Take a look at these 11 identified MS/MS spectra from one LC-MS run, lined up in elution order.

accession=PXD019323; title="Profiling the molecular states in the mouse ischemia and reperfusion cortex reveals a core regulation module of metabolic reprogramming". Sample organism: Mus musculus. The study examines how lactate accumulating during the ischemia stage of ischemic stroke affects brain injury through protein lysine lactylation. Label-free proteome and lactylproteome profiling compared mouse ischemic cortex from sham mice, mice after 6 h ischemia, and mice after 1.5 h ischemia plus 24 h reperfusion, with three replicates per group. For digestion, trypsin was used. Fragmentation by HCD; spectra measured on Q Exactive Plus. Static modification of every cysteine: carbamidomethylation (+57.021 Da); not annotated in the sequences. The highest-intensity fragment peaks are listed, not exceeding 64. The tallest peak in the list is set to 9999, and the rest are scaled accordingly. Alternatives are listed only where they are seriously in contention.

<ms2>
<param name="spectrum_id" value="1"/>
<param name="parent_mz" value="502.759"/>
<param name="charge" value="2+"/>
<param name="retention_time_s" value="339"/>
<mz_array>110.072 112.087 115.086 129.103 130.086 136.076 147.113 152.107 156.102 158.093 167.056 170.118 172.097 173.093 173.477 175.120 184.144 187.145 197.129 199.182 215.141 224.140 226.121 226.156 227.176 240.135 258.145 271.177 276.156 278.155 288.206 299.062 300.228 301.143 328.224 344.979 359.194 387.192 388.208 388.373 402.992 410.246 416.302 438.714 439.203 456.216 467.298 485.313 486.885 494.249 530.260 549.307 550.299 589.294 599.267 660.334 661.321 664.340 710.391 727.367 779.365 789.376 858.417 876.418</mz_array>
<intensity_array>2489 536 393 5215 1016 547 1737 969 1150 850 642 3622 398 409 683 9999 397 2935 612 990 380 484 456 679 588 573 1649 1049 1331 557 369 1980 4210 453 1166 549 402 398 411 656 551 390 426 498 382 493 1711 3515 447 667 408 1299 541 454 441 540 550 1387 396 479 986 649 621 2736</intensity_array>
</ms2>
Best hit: KPDDGK[hydroxyisobutyryl]MK - 0.85; or something else - 0.15
PTMs: hydroxyisobutyrylation on K6
Precursor neutral mass: 1003.503 Da
Marked peaks: 129.103 y1-H2O | 130.086 y1-NH3 | 147.113 y1 | 226.156 b2 | 278.155 y2 | 438.714 y7^2 | 456.216 b4 | 494.249 p-NH3^2 | 549.307 y4 | 664.340 y5 | 727.367 b6 | 779.365 y6 | 858.417 b7 | 876.418 y7

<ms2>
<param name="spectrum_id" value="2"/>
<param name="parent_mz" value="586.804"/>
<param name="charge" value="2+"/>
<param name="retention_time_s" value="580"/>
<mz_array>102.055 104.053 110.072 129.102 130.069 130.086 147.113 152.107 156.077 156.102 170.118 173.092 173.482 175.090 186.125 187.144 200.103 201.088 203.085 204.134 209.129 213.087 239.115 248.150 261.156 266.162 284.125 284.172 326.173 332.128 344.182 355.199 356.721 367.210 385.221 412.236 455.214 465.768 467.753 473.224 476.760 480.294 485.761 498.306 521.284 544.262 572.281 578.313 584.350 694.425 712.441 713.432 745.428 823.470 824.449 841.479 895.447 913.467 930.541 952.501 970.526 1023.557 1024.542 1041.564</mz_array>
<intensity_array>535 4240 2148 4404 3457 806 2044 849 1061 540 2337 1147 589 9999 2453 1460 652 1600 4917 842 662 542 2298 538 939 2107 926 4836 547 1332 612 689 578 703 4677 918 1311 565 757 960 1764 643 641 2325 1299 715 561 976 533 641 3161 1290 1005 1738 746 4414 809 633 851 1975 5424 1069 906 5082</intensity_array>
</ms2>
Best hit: MAEEK[hydroxyisobutyryl]LTHK - 0.90
PTMs: hydroxyisobutyrylation on K5
Precursor neutral mass: 1171.593 Da
Marked peaks: 102.055 E immonium | 104.053 M immonium | 110.072 H immonium | 129.102 y1-H2O | 130.086 y1-NH3 | 147.113 y1 | 173.092 int(AE-CO) | 175.090 a2 | 201.088 int(AE) | 203.085 b2 | 239.115 int(TH) | 266.162 y2-H2O | 284.172 y2 | 326.173 int(EK[hydroxyisobutyryl]-H2O) | 332.128 b3 | 344.182 int(EK[hydroxyisobutyryl]) | 356.721 y5^2 | 367.210 y3-H2O | 385.221 y3 | 412.236 y6-H2O^2 | 455.214 int(EEK[hydroxyisobutyryl]-H2O) | 473.224 int(EEK[hydroxyisobutyryl]) | 476.760 y7-H2O^2 | 480.294 y4-H2O | 485.761 y7^2 | 498.306 y4 | 521.284 y8^2 | 544.262 int(AEEK[hydroxyisobutyryl]) | 694.425 y5-H2O | 712.441 y5 | 823.470 y6-H2O | 824.449 y6-NH3 | 841.479 y6 | 970.526 y7 | 1023.557 y8-H2O | 1024.542 y8-NH3 | 1041.564 y8

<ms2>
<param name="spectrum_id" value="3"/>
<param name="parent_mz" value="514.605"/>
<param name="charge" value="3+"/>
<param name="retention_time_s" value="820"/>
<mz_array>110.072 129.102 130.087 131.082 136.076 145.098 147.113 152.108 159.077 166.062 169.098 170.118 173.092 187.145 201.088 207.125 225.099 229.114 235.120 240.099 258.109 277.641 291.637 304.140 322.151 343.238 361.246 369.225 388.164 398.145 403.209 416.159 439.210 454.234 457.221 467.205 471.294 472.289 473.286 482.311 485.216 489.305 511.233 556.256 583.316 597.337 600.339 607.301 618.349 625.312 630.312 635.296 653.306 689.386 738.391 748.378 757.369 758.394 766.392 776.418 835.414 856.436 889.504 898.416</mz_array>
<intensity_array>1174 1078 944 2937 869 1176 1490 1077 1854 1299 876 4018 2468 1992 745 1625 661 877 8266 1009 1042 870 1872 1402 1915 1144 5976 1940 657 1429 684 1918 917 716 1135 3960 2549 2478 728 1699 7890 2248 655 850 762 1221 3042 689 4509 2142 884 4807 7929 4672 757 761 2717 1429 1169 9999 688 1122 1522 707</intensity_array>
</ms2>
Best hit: PHSYPALSAEQK[hydroxyisobutyryl]K - 0.90
PTMs: hydroxyisobutyrylation on K12
Precursor neutral mass: 1540.793 Da
Marked peaks: 110.072 H immonium | 129.102 y1-H2O | 130.087 y1-NH3 | 131.082 int(SA-CO) | 136.076 Y immonium | 147.113 y1 | 159.077 int(SA) | 169.098 int(PA) | 173.092 int(AE-CO) | 201.088 int(AE) | 207.125 a2 | 225.099 int(HS) | 235.120 b2 | 240.099 int(EQ-H2O) | 258.109 int(EQ) | 291.637 b5^2 | 304.140 b3-H2O | 322.151 b3 | 343.238 y2-H2O | 361.246 y2 | 388.164 int(HSY) | 457.221 a4 | 467.205 b4-H2O | 471.294 y3-H2O | 485.216 b4 | 489.305 y3 | 600.339 y4-H2O | 618.349 y4 | 625.312 a6 | 635.296 b6-H2O | 653.306 b6 | 689.386 y5 | 738.391 a7 | 748.378 b7-H2O | 766.392 b7 | 776.418 y6 | 835.414 b8-H2O | 889.504 y7

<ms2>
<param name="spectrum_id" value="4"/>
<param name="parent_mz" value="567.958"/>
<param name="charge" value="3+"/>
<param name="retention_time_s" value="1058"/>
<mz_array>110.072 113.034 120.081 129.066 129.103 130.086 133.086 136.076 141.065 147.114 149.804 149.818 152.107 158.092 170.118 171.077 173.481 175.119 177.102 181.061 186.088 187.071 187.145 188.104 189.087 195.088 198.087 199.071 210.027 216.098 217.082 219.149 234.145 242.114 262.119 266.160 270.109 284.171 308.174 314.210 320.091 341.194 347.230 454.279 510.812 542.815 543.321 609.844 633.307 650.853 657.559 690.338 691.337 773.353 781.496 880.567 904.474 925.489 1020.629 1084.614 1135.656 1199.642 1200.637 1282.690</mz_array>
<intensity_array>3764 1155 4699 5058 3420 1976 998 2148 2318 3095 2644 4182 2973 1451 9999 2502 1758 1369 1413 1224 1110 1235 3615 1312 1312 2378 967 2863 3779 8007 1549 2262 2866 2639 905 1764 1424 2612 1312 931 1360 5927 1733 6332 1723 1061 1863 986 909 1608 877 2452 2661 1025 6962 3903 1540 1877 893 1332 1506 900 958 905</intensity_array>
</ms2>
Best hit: TNADTDGM[Oxidation]VK[hydroxyisobutyryl]ILGHK - 0.90
PTMs: oxidation on M8 and hydroxyisobutyrylation on K10
Precursor neutral mass: 1700.852 Da
Marked peaks: 110.072 H immonium | 129.103 y1-H2O | 130.086 y1-NH3 | 147.114 y1 | 188.104 a2 | 198.087 b2-H2O | 199.071 b2-NH3 | 216.098 b2 | 266.160 y2-H2O | 270.109 b3-NH3 | 284.171 y2 | 308.174 int(LGH) | 320.091 int(DGM[Oxidation]) | 341.194 y3 | 454.279 y4 | 510.812 y9-CH4SO^2 | 542.815 y9^2 | 650.853 y11^2 | 781.496 y6 | 880.567 y7 | 1020.629 y9-CH4SO | 1084.614 y9 | 1135.656 y10-CH4SO | 1199.642 y10 | 1200.637 y10 M+1 | 1282.690 y11-H2O

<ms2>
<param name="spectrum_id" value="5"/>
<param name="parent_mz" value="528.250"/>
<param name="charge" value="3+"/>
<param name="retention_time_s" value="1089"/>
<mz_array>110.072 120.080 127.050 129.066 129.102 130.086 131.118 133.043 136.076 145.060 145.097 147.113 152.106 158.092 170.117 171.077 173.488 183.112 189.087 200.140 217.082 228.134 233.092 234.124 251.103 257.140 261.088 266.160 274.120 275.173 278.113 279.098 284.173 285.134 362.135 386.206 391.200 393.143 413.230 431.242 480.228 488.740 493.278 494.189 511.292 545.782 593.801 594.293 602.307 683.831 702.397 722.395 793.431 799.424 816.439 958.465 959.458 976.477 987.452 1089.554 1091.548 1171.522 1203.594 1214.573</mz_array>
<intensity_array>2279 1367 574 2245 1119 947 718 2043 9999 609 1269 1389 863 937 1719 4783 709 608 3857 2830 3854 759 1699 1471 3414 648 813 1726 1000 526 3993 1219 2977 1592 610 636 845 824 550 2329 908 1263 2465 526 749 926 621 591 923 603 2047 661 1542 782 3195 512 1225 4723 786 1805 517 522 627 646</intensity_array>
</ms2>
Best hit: TDYNLCNGK[hydroxyisobutyryl]FHK - 0.90
PTMs: hydroxyisobutyrylation on K9
Precursor neutral mass: 1581.728 Da
Marked peaks: 110.072 H immonium | 120.080 F immonium | 129.102 y1-H2O | 130.086 y1-NH3 | 133.043 C(cam) immonium | 136.076 Y immonium | 147.113 y1 | 189.087 a2 | 200.140 int(NL-CO) | 217.082 b2 | 228.134 int(NL) | 251.103 int(DY-CO) | 257.140 int(FH-CO) | 266.160 y2-H2O | 274.120 int(LC) | 278.113 int(YN) | 279.098 int(DY) | 284.173 y2 | 285.134 int(FH) | 362.135 b3-H2O | 386.206 int(NGK[hydroxyisobutyryl]) | 391.200 int(YNL) | 393.143 int(DYN) | 413.230 y3-H2O | 431.242 y3 | 480.228 y7-NH3^2 | 488.740 y7^2 | 494.189 b4 | 602.307 y9^2 | 683.831 y10^2 | 702.397 y5 | 799.424 y6-NH3 | 816.439 y6 | 976.477 y7 | 1089.554 y8 | 1203.594 y9

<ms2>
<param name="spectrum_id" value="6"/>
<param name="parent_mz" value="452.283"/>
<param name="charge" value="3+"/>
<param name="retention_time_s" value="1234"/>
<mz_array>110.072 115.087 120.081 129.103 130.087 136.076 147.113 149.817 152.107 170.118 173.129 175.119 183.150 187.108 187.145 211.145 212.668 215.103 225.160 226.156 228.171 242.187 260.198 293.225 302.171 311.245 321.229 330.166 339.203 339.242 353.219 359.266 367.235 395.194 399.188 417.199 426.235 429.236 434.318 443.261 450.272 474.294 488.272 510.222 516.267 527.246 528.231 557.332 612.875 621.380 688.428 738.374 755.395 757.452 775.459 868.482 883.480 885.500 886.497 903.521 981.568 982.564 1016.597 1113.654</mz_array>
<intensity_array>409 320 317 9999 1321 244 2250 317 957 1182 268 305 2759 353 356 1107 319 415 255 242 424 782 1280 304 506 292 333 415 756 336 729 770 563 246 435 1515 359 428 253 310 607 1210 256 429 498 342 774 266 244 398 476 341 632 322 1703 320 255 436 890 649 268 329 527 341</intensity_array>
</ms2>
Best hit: IKPLQSK[hydroxyisobutyryl]DVLK - 0.90
PTMs: hydroxyisobutyrylation on K7
Precursor neutral mass: 1353.827 Da
Marked peaks: 129.103 y1-H2O | 130.087 y1-NH3 | 147.113 y1 | 225.160 b2-NH3 | 242.187 b2 | 260.198 y2 | 311.245 a3 | 321.229 b3-H2O | 339.203 int(PLQ) | 339.242 b3 | 359.266 y3 | 399.188 int(SK[hydroxyisobutyryl]D-H2O) | 417.199 int(SK[hydroxyisobutyryl]D) | 426.235 int(PLQS) | 429.236 int(K[hydroxyisobutyryl]DV) | 434.318 b4-H2O | 443.261 y7-H2O^2 | 474.294 y4 | 516.267 int(SK[hydroxyisobutyryl]DV) | 557.332 y9^2 | 621.380 y10^2 | 688.428 y5 | 755.395 int(PLQSK[hydroxyisobutyryl]D) | 757.452 y6-H2O | 775.459 y6 | 885.500 y7-H2O | 886.497 y7-NH3 | 903.521 y7 | 1016.597 y8 | 1113.654 y9

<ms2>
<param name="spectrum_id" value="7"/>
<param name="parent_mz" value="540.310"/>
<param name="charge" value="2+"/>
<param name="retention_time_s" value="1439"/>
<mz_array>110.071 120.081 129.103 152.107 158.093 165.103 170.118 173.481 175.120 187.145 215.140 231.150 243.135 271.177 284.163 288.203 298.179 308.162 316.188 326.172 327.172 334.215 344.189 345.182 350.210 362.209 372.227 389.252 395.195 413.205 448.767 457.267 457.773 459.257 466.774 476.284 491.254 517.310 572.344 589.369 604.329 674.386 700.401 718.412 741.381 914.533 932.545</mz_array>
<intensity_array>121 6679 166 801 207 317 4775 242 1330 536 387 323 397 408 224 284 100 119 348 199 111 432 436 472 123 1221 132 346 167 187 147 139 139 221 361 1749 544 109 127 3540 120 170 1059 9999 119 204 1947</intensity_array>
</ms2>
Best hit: FK[hydroxyisobutyryl]ELSTLR - 0.90
PTMs: hydroxyisobutyrylation on K2
Precursor neutral mass: 1078.605 Da
Marked peaks: 120.081 F immonium | 158.093 y1-NH3 | 175.120 y1 | 187.145 int(TL-CO) | 215.140 int(TL) | 243.135 int(EL) | 271.177 y2-NH3 | 288.203 y2 | 334.215 a2 | 345.182 b2-NH3 | 362.209 b2 | 372.227 y3-NH3 | 389.252 y3 | 457.267 int(K[hydroxyisobutyryl]EL) | 457.773 y7-H2O^2 | 459.257 y4-NH3 | 466.774 y7^2 | 476.284 y4 | 491.254 b3 | 572.344 y5-NH3 | 589.369 y5 | 700.401 y6-H2O | 718.412 y6 | 914.533 y7-H2O | 932.545 y7

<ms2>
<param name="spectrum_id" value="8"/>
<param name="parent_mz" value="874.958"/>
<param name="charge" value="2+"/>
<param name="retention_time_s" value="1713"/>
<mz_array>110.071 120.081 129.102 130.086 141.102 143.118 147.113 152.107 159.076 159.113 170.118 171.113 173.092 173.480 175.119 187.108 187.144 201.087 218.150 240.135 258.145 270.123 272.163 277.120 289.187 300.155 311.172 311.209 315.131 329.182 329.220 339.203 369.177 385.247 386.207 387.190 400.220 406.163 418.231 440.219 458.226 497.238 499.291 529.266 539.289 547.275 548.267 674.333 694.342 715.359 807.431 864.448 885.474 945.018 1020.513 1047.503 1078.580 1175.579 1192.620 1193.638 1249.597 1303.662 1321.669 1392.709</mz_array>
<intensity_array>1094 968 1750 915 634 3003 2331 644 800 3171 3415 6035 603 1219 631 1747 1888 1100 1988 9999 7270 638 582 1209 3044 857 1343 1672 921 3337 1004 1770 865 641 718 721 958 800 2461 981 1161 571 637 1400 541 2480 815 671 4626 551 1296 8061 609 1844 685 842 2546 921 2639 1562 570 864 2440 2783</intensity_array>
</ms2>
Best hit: VASVAENK[hydroxyisobutyryl]GLFEEAAK - 0.90
PTMs: hydroxyisobutyrylation on K8
Precursor neutral mass: 1747.901 Da
Marked peaks: 120.081 F immonium | 129.102 y1-H2O | 130.086 y1-NH3 | 143.118 a2 | 147.113 y1 | 159.076 int(AS) | 159.113 int(SV-CO) | 171.113 b2 | 173.092 int(AE-CO) | 187.108 int(SV) | 201.087 int(AE) | 218.150 y2 | 240.135 b3-H2O | 258.145 b3 | 272.163 y3-NH3 | 277.120 int(FE) | 289.187 y3 | 300.155 int(VAE) | 315.131 int(AEN) | 329.182 int(NK[hydroxyisobutyryl]) | 339.203 b4-H2O | 385.247 int(K[hydroxyisobutyryl]GL) | 386.207 int(NK[hydroxyisobutyryl]G) | 387.190 int(SVAE) | 400.220 y4-H2O | 406.163 int(FEE) | 418.231 y4 | 458.226 int(ENK[hydroxyisobutyryl]) | 499.291 int(NK[hydroxyisobutyryl]GL) | 529.266 y5-H2O | 539.289 b6-H2O | 547.275 y5 | 694.342 y6 | 807.431 y7 | 864.448 y8 | 885.474 b8 | 1078.580 y9 | 1192.620 y10 | 1303.662 y11-H2O | 1321.669 y11 | 1392.709 y12

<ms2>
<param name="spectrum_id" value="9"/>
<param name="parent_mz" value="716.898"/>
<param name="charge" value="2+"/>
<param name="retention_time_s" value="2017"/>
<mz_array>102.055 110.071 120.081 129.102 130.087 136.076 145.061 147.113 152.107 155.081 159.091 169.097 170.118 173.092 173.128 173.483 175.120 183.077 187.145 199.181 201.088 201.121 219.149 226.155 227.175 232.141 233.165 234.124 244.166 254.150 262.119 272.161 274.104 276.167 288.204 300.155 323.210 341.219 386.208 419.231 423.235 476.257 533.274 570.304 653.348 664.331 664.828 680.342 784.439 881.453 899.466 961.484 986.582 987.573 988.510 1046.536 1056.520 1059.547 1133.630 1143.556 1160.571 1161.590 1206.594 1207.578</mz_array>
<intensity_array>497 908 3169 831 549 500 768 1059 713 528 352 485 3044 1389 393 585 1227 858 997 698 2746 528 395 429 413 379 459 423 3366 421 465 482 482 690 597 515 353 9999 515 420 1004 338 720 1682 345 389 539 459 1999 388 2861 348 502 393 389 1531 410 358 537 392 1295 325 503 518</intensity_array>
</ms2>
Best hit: EAVFGK[hydroxyisobutyryl]NFIPPK - 0.90
PTMs: hydroxyisobutyrylation on K6
Precursor neutral mass: 1431.781 Da
Marked peaks: 102.055 a1 | 120.081 F immonium | 129.102 y1-H2O | 130.087 y1-NH3 | 147.113 y1 | 173.092 a2 | 183.077 b2-H2O | 201.088 b2 | 226.155 y2-H2O | 234.124 int(NF-CO) | 244.166 y2 | 262.119 int(NF) | 272.161 a3 | 300.155 b3 | 323.210 y3-H2O | 341.219 y3 | 419.231 int(FGK[hydroxyisobutyryl]) | 533.274 int(FGK[hydroxyisobutyryl]N) | 961.484 b8-H2O | 1133.630 y9

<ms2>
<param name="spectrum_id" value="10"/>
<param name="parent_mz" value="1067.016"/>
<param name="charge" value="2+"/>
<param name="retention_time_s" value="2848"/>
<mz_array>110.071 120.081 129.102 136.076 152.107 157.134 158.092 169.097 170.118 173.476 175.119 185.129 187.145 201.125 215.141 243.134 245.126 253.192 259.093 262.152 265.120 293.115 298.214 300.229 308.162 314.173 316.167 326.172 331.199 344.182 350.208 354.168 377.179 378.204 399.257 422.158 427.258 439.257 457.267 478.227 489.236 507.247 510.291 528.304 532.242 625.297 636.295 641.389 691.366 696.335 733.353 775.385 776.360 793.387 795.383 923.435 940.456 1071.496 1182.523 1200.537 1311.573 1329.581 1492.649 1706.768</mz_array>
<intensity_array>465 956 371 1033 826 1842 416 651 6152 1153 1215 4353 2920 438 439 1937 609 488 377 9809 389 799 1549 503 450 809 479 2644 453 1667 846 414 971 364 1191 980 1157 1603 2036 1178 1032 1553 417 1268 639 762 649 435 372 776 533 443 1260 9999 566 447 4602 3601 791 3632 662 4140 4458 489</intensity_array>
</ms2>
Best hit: LALEK[hydroxyisobutyryl]YEEMFPAFTDSR - 0.90
PTMs: hydroxyisobutyrylation on K5
Precursor neutral mass: 2132.017 Da
Marked peaks: 120.081 F immonium | 136.076 Y immonium | 157.134 a2 | 158.092 y1-NH3 | 169.097 int(PA) | 175.119 y1 | 185.129 b2 | 215.141 int(LE-CO) | 243.134 int(LE) | 245.126 y2-NH3 | 259.093 int(EE) | 262.152 y2 | 265.120 int(YE-CO) | 293.115 int(YE) | 298.214 b3 | 314.173 int(ALE) | 316.167 int(FPA) | 326.172 int(EK[hydroxyisobutyryl]-H2O) | 344.182 int(EK[hydroxyisobutyryl]) | 350.208 int(K[hydroxyisobutyryl]Y-CO) | 377.179 y3 | 378.204 int(K[hydroxyisobutyryl]Y) | 422.158 int(YEE) | 427.258 b4 | 439.257 int(LEK[hydroxyisobutyryl]-H2O) | 457.267 int(LEK[hydroxyisobutyryl]) | 478.227 y4 | 489.236 int(EK[hydroxyisobutyryl]Y-H2O) | 507.247 int(EK[hydroxyisobutyryl]Y) | 528.304 int(ALEK[hydroxyisobutyryl]) | 532.242 int(PAFTD) | 625.297 y5 | 641.389 b5 | 696.335 y6 | 776.360 y7-NH3 | 793.387 y7 | 923.435 y8-NH3 | 940.456 y8 | 1071.496 y9 | 1182.523 y10-H2O | 1200.537 y10 | 1311.573 y11-H2O | 1329.581 y11 | 1492.649 y12 | 1706.768 y13

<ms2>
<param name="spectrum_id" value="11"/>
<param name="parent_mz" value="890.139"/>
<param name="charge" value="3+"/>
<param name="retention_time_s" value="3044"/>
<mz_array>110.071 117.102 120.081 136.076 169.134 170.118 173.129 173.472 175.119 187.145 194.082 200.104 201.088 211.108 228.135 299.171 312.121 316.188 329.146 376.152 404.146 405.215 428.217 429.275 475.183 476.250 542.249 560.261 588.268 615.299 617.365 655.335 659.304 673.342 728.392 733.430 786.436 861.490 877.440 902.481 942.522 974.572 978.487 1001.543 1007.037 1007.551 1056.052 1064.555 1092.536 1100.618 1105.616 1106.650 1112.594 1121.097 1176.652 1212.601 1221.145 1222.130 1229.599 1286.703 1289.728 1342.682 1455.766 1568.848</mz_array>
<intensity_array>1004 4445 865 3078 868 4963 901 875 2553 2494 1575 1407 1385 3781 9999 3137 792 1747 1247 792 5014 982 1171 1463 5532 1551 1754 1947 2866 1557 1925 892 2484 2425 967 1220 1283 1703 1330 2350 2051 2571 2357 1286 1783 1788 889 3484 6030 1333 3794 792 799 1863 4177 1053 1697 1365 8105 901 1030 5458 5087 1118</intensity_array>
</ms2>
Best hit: VQAELDETK[hydroxyisobutyryl]IILHNTMESLLER - 0.85; or something else - 0.15
PTMs: hydroxyisobutyrylation on K9
Precursor neutral mass: 2667.395 Da
Marked peaks: 110.071 H immonium | 175.119 y1 | 200.104 int(QA) | 201.088 int(AE) | 211.108 b2-NH3 | 228.135 b2 | 299.171 b3 | 316.188 int(TK[hydroxyisobutyryl]) | 329.146 int(QAE) | 428.217 b4 | 429.275 int(TK[hydroxyisobutyryl]I) | 560.261 int(DETK[hydroxyisobutyryl]) | 615.299 y10^2 | 617.365 y5 | 728.392 y12^2 | 877.440 y7 | 942.522 y15^2 | 978.487 y8 | 1007.037 y16^2 | 1056.052 y17-NH3^2 | 1064.555 y17^2 | 1092.536 y9 | 1112.594 y18-NH3^2 | 1121.097 y18^2 | 1221.145 y20^2 | 1229.599 y10 | 1342.682 y11 | 1455.766 y12 | 1568.848 y13